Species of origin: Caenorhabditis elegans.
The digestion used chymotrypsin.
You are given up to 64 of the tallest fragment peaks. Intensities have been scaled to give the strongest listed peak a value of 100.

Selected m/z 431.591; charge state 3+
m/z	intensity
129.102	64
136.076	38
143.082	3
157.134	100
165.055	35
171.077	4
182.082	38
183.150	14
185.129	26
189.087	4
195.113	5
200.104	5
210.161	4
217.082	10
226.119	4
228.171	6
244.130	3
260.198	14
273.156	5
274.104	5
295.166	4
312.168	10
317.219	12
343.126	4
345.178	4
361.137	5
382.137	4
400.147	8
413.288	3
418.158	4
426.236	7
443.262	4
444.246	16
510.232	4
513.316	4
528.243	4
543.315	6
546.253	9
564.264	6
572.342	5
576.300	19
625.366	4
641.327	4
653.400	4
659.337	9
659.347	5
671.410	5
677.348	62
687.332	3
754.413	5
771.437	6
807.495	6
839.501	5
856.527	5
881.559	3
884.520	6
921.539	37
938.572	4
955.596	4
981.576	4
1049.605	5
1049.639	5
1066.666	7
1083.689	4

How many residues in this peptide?
Length: 11 residues.

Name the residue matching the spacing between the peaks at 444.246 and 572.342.
The interval measures 128.096 and matches lysine (K), residue mass 128.095.

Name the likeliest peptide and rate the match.
KVTDKVKAQLY (0.99)

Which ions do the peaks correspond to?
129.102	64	none
136.076	38	immonium Y
143.082	3	none
157.134	100	none
165.055	35	none
171.077	4	none
182.082	38	y1
183.150	14	none
185.129	26	none
189.087	4	none
195.113	5	none
200.104	5	none
210.161	4	b2-H2O
217.082	10	none
226.119	4	none
228.171	6	b2
244.130	3	none
260.198	14	none
273.156	5	none
274.104	5	none
295.166	4	y2
312.168	10	none
317.219	12	none
343.126	4	none
345.178	4	none
361.137	5	none
382.137	4	none
400.147	8	none
413.288	3	none
418.158	4	none
426.236	7	b4-H2O
443.262	4	none
444.246	16	b4
510.232	4	none
513.316	4	none
528.243	4	none
543.315	6	none
546.253	9	none
564.264	6	none
572.342	5	b5
576.300	19	none
625.366	4	none
641.327	4	none
653.400	4	b6-H2O
659.337	9	none
659.347	5	none
671.410	5	b6
677.348	62	none
687.332	3	none
754.413	5	none
771.437	6	none
807.495	6	none
839.501	5	none
856.527	5	none
881.559	3	none
884.520	6	none
921.539	37	none
938.572	4	none
955.596	4	none
981.576	4	b9-NH3
1049.605	5	none
1049.639	5	none
1066.666	7	none
1083.689	4	none

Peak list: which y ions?
y1 and y2.

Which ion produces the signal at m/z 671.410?
The peak at m/z 671.410 belongs to b6, i.e. the first 6 residues (KVTDKV), charge 1+.